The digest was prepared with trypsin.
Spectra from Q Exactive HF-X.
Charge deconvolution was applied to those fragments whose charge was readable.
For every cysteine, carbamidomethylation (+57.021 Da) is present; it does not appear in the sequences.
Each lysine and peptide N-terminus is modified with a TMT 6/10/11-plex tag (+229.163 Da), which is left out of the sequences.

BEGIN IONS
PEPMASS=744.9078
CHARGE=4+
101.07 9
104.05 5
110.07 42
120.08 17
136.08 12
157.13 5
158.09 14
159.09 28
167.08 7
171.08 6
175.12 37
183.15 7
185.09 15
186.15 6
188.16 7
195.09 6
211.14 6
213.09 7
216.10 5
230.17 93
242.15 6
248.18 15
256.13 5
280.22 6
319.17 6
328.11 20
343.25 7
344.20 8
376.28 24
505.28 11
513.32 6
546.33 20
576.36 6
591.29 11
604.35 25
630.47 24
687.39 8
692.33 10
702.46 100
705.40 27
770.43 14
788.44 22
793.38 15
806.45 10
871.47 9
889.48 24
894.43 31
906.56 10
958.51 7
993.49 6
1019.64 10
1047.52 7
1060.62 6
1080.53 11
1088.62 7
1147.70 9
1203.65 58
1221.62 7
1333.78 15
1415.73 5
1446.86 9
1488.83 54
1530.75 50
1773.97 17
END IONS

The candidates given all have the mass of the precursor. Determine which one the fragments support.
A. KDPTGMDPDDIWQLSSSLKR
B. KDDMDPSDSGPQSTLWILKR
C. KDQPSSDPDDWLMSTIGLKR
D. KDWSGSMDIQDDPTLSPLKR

A: KDPTGMDPDDIWQLSSSLKR. Matches (b and y ions) = 12 for A, 2 for B, 2 for C and 3 for D.

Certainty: firm
Peaks accounted for:
| m/z | ion |
|---|---|
| 175.12 | y1 |
| 906.56 | y6 |
| 1019.64 | y7 |
| 1147.70 | y8 |
| 1333.78 | y9 |
| 1446.86 | y10 |
| 1773.97 | y13 |
| 702.46 | b2 |
| 1088.62 | b6 |
| 1203.65 | b7 |
| 1415.73 | b9 |
| 1530.75 | b10 |
| 158.09 | y1-NH3 |
| 1060.62 | a6 |
| 256.13 | int(PTG) |
| 328.11 | int(DPD) |
| 101.07 | imm(Q) |
| 104.05 | imm(M) |
| 159.09 | imm(W) |
| 230.17 | intact tag |